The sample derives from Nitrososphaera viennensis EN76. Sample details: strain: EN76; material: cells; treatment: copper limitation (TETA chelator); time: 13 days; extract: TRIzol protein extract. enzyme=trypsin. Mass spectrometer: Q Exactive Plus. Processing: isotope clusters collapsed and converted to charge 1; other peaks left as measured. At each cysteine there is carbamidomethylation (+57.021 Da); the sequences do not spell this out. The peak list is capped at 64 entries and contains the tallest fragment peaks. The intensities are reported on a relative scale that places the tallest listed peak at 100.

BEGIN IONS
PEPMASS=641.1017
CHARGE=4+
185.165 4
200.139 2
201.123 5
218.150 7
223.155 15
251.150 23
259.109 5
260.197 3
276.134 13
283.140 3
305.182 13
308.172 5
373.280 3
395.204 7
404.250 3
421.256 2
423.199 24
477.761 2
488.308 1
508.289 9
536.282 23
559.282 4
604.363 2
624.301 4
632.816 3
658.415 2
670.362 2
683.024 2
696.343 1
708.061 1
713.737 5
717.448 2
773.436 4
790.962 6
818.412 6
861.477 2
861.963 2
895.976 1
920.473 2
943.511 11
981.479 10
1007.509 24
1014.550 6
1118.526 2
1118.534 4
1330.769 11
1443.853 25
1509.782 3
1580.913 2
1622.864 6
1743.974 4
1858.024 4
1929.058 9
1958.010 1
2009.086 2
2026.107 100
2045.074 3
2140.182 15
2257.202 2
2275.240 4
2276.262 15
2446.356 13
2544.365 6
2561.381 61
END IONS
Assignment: DGLHLPANYHLKDRDVLSIVSAK
Estimated confidence: secure
Precursor error: +0.6 ppm
Explained intensity: 76%
Backbone bonds with an ion: 16 of 22
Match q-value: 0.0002
Source protein: Putative GTP binding protein (NVIE_006170, A0A060HHK9)
Location: 378-400
Observed mass: 2560.378 Da
Order taken from the database: G2-L3, K12-V16, A22-K23
Fragment ions: 2026.107 y18 | 2561.381 precursor | 1443.853 y13 | 423.199 b4 | 251.150 internal LH | 536.282 b5 | 223.155 internal LH-CO | 2276.262 y20 | 2446.356 y22 | 305.182 y3 | 1330.769 y12 | 981.479 b9 | 1929.058 y17 | 508.289 a5 | 395.204 a4 | 218.150 y2 | 790.962 y14++ | 818.412 b8 | 713.737 y19+++ | 308.172 internal GLH | 201.123 y2-NH3 | 1743.974 y15 | 1858.024 y16 | 1118.534 b10 | 283.140 internal PAN | 404.250 y4 | 2045.074 b18 | 604.363 y6 | 2257.202 b20 | 2009.086 y18-NH3 | 1580.913 y14 | 421.256 internal GLHL | 200.139 y2-H2O | 717.448 y7 | 696.343 internal PANYHL | 1958.010 b17